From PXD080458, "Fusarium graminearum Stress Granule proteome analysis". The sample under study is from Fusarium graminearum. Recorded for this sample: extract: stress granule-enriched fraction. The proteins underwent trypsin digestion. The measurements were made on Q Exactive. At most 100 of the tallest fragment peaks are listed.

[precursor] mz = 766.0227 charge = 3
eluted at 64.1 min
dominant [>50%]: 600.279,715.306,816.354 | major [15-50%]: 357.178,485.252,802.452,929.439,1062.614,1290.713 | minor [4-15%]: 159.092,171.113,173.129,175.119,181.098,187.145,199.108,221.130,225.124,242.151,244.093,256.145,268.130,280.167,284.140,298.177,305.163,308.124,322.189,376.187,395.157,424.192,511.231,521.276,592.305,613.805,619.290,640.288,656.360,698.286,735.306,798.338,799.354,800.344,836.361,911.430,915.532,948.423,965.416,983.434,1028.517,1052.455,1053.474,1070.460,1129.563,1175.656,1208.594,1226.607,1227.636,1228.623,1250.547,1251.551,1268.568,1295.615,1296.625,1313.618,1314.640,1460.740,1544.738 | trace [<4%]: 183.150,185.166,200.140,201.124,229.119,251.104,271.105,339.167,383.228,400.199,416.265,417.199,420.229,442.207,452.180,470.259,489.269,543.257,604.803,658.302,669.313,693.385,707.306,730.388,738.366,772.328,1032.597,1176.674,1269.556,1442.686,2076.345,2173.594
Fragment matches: [(175.12, "y(1) +R"), (322.19, "y(2) +F"), (485.25, "y(3) +Y"), (600.28, "y(4) +D"), (715.31, "y(5) +N[Deamidated]"), (816.35, "y(6) +T"), (929.44, "y(7) +L"), (1028.52, "y(8) +V"), (1129.56, "y(9) +T"), (1226.61, "y(10) +P"), (613.81, "y(10)^2"), (308.12, "b(3) +SGY"), (395.16, "b(4) +S"), (452.18, "b(5) +G"), (735.31, "b(7) +PW"), (836.36, "b(8) +T"), (983.43, "b(9) +F"), (1070.46, "b(10) +S"), (1268.57, "b(12) +PT"), (305.16, "y(2)-17"), (698.29, "y(5)-17"), (798.34, "y(6)-18"), (911.43, "y(7)-18"), (1208.59, "y(10)-18"), (604.80, "y(10)-18^2"), (1295.62, "y(11)-18"), (1296.63, "y(11)-17"), (1442.69, "y(12)-18"), (1544.74, "y(13)-17"), (965.42, "b(9)-18"), (1052.46, "b(10)-18"), (1250.55, "b(12)-18"), (171.11, "int(PT-28)"), (173.13, "int(TV-28)"), (181.10, "int(PT-18)"), (199.11, "int(PT)"), (201.12, "int(TV)"), (251.10, "int(YS)"), (256.15, "int(PW-28)"), (280.17, "int(PTV-18)"), (284.14, "int(PW)"), (298.18, "int(PTV)"), (442.21, "int(GPWT)"), (619.29, "int(PWTFS)"), (159.09, "Imm-W"), (1251.55, "b(12)-18 isotope")]
Sequence: SGYSGPWTFSPTVLTN[Deamidated]DYFR [0.99]
Elemental formula: C107H146N24O33 | Precursor error: -0.9 ppm | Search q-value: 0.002 | Protein match: Cytochrome c peroxidase, mitochondrial (CCP1, Q4ING3) | Position in protein: 249-268 | Order taken from the database: S1-Y3, P6-W7